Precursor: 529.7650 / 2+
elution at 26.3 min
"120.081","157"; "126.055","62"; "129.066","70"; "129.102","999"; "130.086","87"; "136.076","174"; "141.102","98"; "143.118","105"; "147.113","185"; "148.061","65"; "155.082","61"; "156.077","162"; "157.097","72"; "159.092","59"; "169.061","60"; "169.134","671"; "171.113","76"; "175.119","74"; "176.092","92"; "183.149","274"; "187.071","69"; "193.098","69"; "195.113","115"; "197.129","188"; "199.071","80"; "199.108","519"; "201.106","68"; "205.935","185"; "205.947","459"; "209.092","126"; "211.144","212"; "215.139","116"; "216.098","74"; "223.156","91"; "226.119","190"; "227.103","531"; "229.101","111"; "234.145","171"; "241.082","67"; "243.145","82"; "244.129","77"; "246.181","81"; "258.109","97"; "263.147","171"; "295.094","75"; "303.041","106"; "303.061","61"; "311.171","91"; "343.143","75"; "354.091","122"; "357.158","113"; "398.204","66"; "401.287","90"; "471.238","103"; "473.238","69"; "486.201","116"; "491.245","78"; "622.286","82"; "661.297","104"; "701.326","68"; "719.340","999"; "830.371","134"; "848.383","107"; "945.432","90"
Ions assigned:
m/z 147.113: y1 +K
m/z 234.145: y2 +S
m/z 491.245: y4 +QE
m/z 622.286: y5 +M
m/z 719.340: y6 +P
m/z 848.383: y7 +E
m/z 945.432: y8 +P
m/z 211.144: b2 +LP
m/z 129.102: y1-H2O
m/z 130.086: y1-NH3
m/z 473.238: y4-H2O
m/z 701.326: y6-H2O
m/z 830.371: y7-H2O
m/z 183.149: a2
m/z 357.158: internal PMQ
m/z 486.201: internal EPMQ
Leading candidate: LPEPMQESK
Estimated confidence: very strong, 99%
Modified residues: none | Chemical formula: C45H75N11O16S | Calculated mass: 1057.5114 Da | Precursor error: +3.8 ppm | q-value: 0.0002 | Observed mass: 1057.515 Da | Specificity: one end was not made by the enzyme

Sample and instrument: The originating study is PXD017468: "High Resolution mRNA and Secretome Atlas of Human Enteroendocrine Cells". The sample comes from Homo sapiens. Experimental condition: material: organoid conditioned medium; treatment: forskolin; dose: 10 µM; time: 24 h secretion after 5 days differentiation; extract: 10 kDa filtrate, endogenous peptides. Digestion of the proteins employed trypsin. For these measurements the instrument was Q Exactive HF and fragmentation was done by HCD.